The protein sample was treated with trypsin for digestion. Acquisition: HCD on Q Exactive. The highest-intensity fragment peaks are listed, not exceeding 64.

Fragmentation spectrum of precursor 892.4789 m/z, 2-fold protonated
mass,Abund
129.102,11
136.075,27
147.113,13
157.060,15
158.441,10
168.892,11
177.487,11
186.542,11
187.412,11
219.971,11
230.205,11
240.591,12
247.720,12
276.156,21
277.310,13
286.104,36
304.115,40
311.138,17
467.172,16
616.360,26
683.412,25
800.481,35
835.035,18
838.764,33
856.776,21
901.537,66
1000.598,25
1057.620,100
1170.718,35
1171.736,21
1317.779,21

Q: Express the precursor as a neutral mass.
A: Using (m/z − 1.00728) × 2, the mass is 1782.943 Da.

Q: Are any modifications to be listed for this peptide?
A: Modifications to report: none.

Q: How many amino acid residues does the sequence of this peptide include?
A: 16 residues.

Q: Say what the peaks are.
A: 147.11 y1, 276.16 y2, 616.36 y5, 800.48 y7, 901.54 y8, 1000.60 y9, 1057.62 y10, 1170.72 y11, 1317.78 y12, 304.12 b3, 467.17 b4, 129.10 y1-H2O, 157.06 b2-H2O, 286.10 b3-H2O, 311.14 int YF, 136.08 imm. Y

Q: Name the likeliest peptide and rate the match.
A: SSEYFIGVTAIQIVEK - 0.99

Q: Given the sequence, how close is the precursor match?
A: Theory gives m/z 892.4775; the error is then +1.6 ppm.